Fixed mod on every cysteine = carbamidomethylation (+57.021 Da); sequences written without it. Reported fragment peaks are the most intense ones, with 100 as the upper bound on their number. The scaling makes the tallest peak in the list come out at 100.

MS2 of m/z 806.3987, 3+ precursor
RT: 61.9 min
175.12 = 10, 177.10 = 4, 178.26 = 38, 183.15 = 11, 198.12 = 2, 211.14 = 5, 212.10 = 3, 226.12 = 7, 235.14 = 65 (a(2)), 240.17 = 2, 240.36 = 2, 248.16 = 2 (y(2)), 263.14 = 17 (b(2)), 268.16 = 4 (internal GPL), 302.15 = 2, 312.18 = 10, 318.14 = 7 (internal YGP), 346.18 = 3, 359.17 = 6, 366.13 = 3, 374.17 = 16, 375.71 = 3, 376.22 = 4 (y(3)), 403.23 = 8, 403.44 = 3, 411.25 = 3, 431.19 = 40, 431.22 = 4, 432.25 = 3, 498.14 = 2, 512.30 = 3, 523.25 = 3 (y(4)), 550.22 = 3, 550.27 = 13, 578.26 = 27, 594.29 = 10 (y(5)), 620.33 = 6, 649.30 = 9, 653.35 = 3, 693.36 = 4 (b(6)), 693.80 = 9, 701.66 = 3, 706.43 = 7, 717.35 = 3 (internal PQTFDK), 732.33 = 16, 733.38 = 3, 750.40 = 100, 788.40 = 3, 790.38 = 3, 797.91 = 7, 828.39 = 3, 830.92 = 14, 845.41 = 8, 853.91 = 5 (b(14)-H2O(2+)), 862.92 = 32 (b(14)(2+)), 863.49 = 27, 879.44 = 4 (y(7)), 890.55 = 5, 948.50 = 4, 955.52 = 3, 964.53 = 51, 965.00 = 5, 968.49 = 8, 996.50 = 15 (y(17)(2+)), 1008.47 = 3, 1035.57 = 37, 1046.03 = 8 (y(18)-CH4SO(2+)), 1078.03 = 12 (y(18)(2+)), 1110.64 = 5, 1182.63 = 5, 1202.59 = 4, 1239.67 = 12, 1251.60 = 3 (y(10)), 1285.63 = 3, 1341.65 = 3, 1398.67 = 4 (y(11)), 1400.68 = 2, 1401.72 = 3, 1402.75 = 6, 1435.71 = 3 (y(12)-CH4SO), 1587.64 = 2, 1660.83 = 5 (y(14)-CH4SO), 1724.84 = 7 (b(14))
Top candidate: YVYGPLPQTFDKEWVAM[+15.9949]QTK
Probability: 0.99
Elemental formula: C113H165N25O32S
Theoretical neutral mass: 2416.1773 Da
Mass error: -1.3 ppm
Backbone bonds with an ion: 11 of 19
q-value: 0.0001

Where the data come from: Sample details: organism: Papio (baboon). Peptides were produced with trypsin as the protease. MS2 spectra: HCD, acquired on Orbitrap Fusion Lumos.